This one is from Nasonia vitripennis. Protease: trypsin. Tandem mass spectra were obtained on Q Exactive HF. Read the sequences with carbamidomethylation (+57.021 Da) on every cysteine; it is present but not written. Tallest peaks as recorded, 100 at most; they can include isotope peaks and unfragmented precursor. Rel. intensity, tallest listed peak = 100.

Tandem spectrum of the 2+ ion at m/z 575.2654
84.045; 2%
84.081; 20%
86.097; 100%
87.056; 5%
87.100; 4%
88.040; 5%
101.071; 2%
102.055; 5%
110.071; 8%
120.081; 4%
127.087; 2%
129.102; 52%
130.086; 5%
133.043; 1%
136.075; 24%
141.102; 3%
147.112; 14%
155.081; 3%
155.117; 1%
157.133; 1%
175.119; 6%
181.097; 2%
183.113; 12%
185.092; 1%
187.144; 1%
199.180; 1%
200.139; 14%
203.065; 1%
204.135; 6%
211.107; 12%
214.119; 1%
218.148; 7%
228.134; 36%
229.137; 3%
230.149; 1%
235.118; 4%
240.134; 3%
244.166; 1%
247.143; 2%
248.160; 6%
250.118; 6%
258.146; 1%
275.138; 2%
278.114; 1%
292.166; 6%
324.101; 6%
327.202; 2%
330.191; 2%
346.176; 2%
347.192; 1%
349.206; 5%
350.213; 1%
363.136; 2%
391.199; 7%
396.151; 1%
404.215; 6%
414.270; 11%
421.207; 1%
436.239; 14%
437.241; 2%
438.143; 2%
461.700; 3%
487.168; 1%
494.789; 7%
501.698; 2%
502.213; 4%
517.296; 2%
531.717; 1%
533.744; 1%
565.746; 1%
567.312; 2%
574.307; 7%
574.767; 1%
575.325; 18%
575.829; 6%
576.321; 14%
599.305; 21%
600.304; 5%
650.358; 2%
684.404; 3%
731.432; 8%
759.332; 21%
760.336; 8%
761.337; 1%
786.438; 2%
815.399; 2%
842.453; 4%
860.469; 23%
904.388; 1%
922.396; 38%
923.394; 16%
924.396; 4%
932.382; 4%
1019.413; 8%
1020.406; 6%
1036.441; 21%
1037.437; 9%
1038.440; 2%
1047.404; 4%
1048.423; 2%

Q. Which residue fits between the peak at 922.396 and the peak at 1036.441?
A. The peaks are 114.045 apart, matching asparagine (N) with residue mass 114.043.

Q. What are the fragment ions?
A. 147.112 is y1, 248.160 is y2, 349.206 is y3, 436.239 is y4, 599.305 is y5, 759.332 is y6, 922.396 is y7, 461.700 is y7²⁺, 1036.441 is y8, 228.134 is b2, 391.199 is b3, 129.102 is y1-H2O, 130.086 is y1-NH3, 230.149 is y2-H2O, 904.388 is y7-H2O, 1019.413 is y8-NH3, 211.107 is b2-NH3, 200.139 is a2, 250.118 is internal NY-CO, 278.114 is internal NY, 324.101 is internal YC, 438.143 is internal NYC, 84.081 is imm(K-NH3), 86.097 is imm(L/I), 87.056 is imm(N), 133.043 is imm(C(cam)), 136.075 is imm(Y), 87.100 is imm(L/I) M+1, 229.137 is b2 M+1, 350.213 is y3 M+1, 437.241 is y4 M+1, 600.304 is y5 M+1, 760.336 is y6 M+1, 761.337 is y6 M+2, 923.394 is y7 M+1, 924.396 is y7 M+2, 1037.437 is y8 M+1, 1038.440 is y8 M+2

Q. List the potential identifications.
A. INYCYSTTK
Match confidence: 0.99

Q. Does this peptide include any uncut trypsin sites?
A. Zero.

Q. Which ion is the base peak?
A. m/z 86.097, ion imm(L/I), the immonium ion of leucine or isoleucine.

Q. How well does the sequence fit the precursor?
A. The calculated m/z equals 575.2659; accordingly, the error equals -0.8 ppm.